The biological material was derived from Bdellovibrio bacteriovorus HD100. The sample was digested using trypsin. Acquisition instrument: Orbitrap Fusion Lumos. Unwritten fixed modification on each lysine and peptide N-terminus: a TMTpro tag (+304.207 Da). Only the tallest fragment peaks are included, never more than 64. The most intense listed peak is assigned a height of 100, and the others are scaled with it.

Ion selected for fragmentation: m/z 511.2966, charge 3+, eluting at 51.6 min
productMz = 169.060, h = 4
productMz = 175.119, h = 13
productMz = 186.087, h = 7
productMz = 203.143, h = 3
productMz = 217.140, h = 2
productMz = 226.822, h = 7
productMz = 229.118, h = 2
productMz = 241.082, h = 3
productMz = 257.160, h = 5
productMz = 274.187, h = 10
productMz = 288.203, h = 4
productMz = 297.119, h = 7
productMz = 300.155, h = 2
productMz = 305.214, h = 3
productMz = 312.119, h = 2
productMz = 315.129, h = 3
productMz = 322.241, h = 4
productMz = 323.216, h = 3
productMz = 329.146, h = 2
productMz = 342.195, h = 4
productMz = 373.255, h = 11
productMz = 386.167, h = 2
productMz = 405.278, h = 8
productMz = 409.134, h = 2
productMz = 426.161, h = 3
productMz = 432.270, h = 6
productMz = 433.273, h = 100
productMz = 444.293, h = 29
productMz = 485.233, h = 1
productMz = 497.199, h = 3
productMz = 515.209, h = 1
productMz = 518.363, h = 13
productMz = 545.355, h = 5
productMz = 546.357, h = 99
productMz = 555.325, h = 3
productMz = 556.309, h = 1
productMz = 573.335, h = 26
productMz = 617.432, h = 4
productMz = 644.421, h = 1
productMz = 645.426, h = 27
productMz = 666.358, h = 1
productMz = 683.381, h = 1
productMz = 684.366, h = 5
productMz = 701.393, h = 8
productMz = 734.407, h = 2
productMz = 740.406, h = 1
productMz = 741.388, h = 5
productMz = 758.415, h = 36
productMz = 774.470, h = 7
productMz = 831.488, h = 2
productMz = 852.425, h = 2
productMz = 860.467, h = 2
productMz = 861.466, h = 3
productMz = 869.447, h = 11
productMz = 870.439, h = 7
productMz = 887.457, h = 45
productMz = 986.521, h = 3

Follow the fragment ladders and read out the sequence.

Precursor neutral mass is 1530.868 Da (m/z 511.2966, charge state 3+).

y series | from C-terminus | start H2O + H+ (19.018):
y1 175.119: +156.101 = R
y2 274.187: +99.068 = V
y3 373.255: +99.068 = V
y4 444.293: +71.038 = A
y5 573.335: +129.042 = E
y6 701.393: +128.058 = Q
y7 758.415: +57.022 = G
y8 887.457: +129.042 = E
y9 986.521: +99.064 = V
What remains between the final y ion and the whole peptide (MH+)? 545.35 = a gap consistent with L/I + Q, after taking off the terminal +304.21

b ladder, starting at 1.007 for a proton, read from the N-terminus:
b1 433.273: +432.266 = Q with the terminal +304.21
b2 546.357: +113.084 = L/I
b3 645.426: +99.069 = V
b4 774.470: +129.044 = E
b5 831.488: +57.018 = G

The peptide that matches is QLVEGQEAVVR, with a calculated mass of 1530.869 Da. Telling L from I takes more than these masses.

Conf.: confident
Peak annotations: 175.119 (y1), 186.087 (internal GQ), 229.118 (internal VE), 257.160 (y2-NH3), 274.187 (y2), 297.119 (internal EGQ-H2O), 300.155 (internal EAV), 305.214 (cleaved tag), 315.129 (internal EGQ), 329.146 (internal QEA), 342.195 (y6-H2O(2+)), 373.255 (y3), 386.167 (internal GQEA), 405.278 (a1), 433.273 (b1), 444.293 (y4), 518.363 (a2), 546.357 (b2), 555.325 (y5-H2O), 556.309 (y5-NH3), 573.335 (y5), 617.432 (a3), 645.426 (b3), 683.381 (y6-H2O), 684.366 (y6-NH3), 701.393 (y6), 740.406 (y7-H2O), 741.388 (y7-NH3), 758.415 (y7), 774.470 (b4), 831.488 (b5), 869.447 (y8-H2O), 870.439 (y8-NH3), 887.457 (y8), 986.521 (y9)